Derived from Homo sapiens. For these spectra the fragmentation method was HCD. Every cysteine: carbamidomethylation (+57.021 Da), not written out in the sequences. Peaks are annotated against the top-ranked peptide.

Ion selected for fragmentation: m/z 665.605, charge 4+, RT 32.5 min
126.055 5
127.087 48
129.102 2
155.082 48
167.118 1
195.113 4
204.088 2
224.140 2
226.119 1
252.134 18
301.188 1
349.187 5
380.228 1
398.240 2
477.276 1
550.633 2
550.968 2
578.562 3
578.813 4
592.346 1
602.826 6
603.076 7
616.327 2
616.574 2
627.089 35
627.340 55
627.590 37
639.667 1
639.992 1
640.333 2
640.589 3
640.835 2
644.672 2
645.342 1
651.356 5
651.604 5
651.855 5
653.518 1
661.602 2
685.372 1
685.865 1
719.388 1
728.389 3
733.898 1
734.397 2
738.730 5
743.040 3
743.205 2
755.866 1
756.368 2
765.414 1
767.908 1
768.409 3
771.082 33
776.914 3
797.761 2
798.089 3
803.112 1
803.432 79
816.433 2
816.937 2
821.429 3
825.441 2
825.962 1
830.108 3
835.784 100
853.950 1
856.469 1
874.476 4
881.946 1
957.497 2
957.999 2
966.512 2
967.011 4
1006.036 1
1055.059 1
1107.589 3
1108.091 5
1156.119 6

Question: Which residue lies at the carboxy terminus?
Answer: K (lysine).

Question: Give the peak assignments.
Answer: 127.087 -> a2, 129.102 -> y1-H2O, 155.082 -> b2, 167.118 -> int(PP-CO), 195.113 -> int(PP), 224.140 -> a3, 226.119 -> int(PQ), 252.134 -> b3, 301.188 -> y3, 349.187 -> b4, 380.228 -> y4-H2O, 398.240 -> y4, 550.633 -> y17+++, 550.968 -> y17+++ M+1, 578.813 -> y12-NH3++, 592.346 -> y6, 602.826 -> b13++, 627.089 -> y26++++, 627.340 -> y26++++ M+1, 627.590 -> y26++++ M+2, 644.672 -> y20+++, 651.356 -> b14++, 651.855 -> b14++ M+1, 728.389 -> y15++, 738.730 -> y23+++, 768.409 -> y16-NH3++, 771.082 -> y24+++, 776.914 -> y16++, 803.432 -> y25+++, 816.937 -> y17-NH3++, 825.441 -> y17++, 835.784 -> y26+++, 853.950 -> y18++, 874.476 -> y9, 957.999 -> y20-NH3++, 966.512 -> y20++, 967.011 -> y20++ M+1, 1006.036 -> b21++, 1107.589 -> b12, 1156.119 -> y24++

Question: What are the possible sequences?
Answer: GPPPPPGKPQGPPPQGGNKPQGPPPPGK [almost certain, 99%]